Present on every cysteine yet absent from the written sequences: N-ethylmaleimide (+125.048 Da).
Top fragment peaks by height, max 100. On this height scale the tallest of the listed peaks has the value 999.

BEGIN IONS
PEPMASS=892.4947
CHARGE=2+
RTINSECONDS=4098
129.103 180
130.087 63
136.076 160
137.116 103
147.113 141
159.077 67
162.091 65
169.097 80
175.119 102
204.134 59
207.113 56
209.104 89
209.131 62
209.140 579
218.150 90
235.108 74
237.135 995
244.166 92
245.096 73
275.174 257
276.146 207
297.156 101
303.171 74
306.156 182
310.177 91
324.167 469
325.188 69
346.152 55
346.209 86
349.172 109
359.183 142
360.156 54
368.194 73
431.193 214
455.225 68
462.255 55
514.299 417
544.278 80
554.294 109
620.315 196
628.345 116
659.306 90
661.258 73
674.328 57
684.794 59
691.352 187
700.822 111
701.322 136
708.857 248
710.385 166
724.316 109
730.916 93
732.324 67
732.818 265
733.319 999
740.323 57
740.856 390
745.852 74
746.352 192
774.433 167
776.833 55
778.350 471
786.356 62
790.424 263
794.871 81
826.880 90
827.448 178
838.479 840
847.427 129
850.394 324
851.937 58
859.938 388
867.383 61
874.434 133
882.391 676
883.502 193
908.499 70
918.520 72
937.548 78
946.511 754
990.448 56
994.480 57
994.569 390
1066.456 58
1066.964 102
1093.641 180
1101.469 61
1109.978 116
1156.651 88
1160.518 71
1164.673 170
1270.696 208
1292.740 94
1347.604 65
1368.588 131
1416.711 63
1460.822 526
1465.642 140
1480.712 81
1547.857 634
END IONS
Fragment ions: 147.113 (y1), 218.150 (y2), 346.209 (y3), 514.299 (y5), 628.345 (y6), 838.479 (y8), 937.548 (y9), 994.569 (y10), 1093.641 (y11), 1164.673 (y12), 1292.740 (y14), 1460.822 (y16), 730.916 (y16++), 1547.857 (y17), 774.433 (y17++), 237.135 (b2), 324.167 (b3), 620.315 (b7), 691.352 (b8), 790.424 (b9), 946.511 (b11), 1156.651 (b13), 1270.696 (b14), 129.103 (y1-H2O), 130.087 (y1-NH3), 306.156 (b3-H2O), 209.140 (a2), 918.520 (a11), 169.097 (internal PA), 297.156 (internal PAQ), 325.188 (internal PLN), 368.194 (internal PAQA)
Interpretation: HVSPAGAAVGVPLNPAQAK
How sure: near certain
Calculated monoisotopic mass: 1782.9741 Da
Error: +0.4 ppm
Share of listed intensity explained: 47%
Neutral mass: 1782.975 Da
Order taken from the database: H1-V2, P4-A5, G6-A7, P12-L13, P15-A16

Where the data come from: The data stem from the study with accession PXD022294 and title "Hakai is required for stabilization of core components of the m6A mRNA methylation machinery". Origin (species): Drosophila melanogaster. Sample conditions: strain: S2R+; material: cells; silac mix: Hakai knockdown (heavy) vs lacZ control knockdown (light), forward. Enzymatic digestion was performed using trypsin. Fragmentation by HCD; spectra measured on Q Exactive Plus.